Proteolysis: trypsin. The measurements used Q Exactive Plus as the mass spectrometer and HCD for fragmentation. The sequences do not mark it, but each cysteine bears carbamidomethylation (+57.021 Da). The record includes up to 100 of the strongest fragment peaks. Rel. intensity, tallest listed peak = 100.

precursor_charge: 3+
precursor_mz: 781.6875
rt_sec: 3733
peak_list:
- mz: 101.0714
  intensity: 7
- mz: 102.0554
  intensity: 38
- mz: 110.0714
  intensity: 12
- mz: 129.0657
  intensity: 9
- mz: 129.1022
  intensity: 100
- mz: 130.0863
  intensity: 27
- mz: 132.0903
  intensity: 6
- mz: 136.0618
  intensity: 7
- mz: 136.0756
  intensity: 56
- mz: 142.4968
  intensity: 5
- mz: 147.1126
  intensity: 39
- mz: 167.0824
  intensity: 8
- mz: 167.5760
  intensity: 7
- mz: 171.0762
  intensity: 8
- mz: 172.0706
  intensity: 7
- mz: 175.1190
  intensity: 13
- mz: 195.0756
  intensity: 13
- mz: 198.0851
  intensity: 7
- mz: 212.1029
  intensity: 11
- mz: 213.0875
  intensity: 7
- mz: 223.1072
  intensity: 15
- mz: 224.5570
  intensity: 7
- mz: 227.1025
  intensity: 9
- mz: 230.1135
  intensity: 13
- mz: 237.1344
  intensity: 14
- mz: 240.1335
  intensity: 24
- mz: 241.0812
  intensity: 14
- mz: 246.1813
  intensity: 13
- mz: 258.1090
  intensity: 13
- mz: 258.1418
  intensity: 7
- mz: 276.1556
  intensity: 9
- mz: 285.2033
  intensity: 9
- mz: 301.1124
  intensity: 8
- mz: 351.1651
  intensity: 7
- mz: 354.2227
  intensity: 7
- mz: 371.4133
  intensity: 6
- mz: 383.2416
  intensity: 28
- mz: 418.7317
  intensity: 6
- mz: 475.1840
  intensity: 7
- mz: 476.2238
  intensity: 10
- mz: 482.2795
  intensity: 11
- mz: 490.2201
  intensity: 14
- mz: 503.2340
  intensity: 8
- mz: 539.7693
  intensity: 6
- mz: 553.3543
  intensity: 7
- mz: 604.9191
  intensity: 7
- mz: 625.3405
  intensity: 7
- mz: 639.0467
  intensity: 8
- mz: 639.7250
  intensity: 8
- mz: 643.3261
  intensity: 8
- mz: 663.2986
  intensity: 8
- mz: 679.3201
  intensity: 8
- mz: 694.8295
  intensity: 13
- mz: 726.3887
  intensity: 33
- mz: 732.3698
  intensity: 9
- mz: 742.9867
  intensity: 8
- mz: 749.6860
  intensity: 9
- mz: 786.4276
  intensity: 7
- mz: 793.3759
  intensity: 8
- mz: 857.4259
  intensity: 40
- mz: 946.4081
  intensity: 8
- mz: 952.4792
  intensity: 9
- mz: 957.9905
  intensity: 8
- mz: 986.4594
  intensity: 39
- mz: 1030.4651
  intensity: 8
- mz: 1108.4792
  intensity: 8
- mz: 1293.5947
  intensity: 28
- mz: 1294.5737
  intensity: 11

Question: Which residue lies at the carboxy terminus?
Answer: K (lysine).

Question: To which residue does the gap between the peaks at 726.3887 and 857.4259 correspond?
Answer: The separation is 131.0372, consistent with methionine (M) at residue mass 131.0405.

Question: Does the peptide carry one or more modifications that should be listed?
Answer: Yes. Present: phosphorylation on S3.

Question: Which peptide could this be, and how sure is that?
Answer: RKS(ph)QVNGEAGSYEMTNQHVK
Probability: 99%

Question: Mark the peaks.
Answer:
101.07,imm Q
102.06,imm E
110.07,imm H
129.07,internal AG
129.10,y1-H2O+
130.09,y1-NH3+
136.08,imm Y
147.11,y1+
172.07,internal NG
237.13,internal HV
246.18,y2+
258.11,internal GEA
285.20,b2+
301.11,internal NGE
354.22,b3-H3PO4+
383.24,y3+
482.28,b4-H3PO4+
490.22,b8++
625.34,y5+
679.32,b5+
694.83,b13-H3PO4++
726.39,y6+
793.38,b6+
857.43,y7+
952.48,b9-H3PO4+
986.46,y8+
1293.59,y11+

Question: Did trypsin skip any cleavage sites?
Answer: Cleavage did not occur after R1 and K2; the total is 2.

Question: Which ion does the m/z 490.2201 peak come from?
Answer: m/z 490.2201 is identified as b8++, representing the first 8 residues (RKSQVNGE), charge 2+.

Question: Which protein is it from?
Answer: CTD small phosphatase-like protein 2 (CTDSPL2, Q05D32), residues 102 to 121.